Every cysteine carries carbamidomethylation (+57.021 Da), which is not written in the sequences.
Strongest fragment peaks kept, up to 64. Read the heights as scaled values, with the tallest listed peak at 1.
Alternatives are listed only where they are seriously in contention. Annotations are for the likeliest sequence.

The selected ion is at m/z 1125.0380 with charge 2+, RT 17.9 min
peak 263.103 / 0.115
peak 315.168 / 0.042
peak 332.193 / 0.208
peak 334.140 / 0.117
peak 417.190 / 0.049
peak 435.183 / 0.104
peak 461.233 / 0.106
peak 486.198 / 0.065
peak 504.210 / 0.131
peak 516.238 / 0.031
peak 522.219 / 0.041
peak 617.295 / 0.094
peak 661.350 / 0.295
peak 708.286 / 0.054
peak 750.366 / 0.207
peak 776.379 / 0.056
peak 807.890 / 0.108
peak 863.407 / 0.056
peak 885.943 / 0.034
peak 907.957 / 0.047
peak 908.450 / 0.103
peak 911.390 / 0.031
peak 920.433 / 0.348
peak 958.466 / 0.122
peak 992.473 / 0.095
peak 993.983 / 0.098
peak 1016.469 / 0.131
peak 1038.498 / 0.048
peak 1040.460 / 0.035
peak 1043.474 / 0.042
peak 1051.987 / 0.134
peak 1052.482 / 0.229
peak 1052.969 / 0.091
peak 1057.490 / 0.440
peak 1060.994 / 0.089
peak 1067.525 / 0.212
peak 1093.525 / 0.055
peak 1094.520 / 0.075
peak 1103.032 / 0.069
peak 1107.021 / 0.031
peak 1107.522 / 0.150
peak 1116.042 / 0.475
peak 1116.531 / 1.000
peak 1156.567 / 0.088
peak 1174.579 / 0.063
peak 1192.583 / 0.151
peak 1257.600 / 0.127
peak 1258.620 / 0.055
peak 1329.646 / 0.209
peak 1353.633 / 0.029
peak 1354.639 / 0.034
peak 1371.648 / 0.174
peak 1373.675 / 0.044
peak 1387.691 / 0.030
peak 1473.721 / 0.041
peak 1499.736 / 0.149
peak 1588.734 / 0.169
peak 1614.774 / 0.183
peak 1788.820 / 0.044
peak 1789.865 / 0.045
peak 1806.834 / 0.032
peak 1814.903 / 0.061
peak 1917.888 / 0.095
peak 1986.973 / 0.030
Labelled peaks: 263.10: b2 | 315.17: y3-17 | 332.19: y3 | 334.14: b3 | 435.18: b4 | 461.23: y4 | 504.21: b5-18 | 522.22: b5 | 617.30: b6-18 | 661.35: y6 | 750.37: y14^2+ | 776.38: y7 | 807.89: y15^2+ | 863.41: y8 | 907.96: y17^2+ | 920.43: y9 | 958.47: y18^2+ | 992.47: b9 | 993.98: y19^2+ | 1016.47: b19^2+ | 1040.46: y10-17 | 1043.47: b20-17^2+ | 1051.99: b20^2+ | 1052.48: b20^2+ M+1 | 1057.49: y10 | 1067.53: y20^2+ | 1093.53: b10 | 1094.52: b10 M+1 | 1116.04: p-18^2+ | 1116.53: p-17^2+ | 1156.57: y11 | 1174.58: b11-18 | 1192.58: b11 | 1257.60: y12 | 1329.65: b12 | 1353.63: y13-18 | 1354.64: y13-17 | 1371.65: y13 | 1473.72: b14 | 1499.74: y14 | 1588.73: b15 | 1614.77: y15 | 1788.82: b17 | 1814.90: y17 | 1917.89: b18 | 1986.97: y19
Candidate: DFATSIDKNTVHGSDSLENAK
ID confidence: 99%
Lower-ranked matches: none
Mods: none; Molecular formula: C94H149N27O37; Theoretical neutral mass: 2248.0608 Da; Error: +0.3 ppm; Explained intensity: 87%; Bonds covered: 19 of 20

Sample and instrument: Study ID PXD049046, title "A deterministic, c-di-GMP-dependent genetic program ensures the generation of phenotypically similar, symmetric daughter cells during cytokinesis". organism=Myxococcus xanthus. Conditions of this sample: material: cells; treatment: biotin 100 µM and cephalexin 35 µg/ml; time: 4 h; medium: 1% CTT liquid medium; extract: streptavidin enrichment of biotinylated proteins, on-bead tryptic digest. The peptides come from proteins digested with trypsin. Tandem mass spectra were obtained on Orbitrap Exploris 480 by means of HCD fragmentation.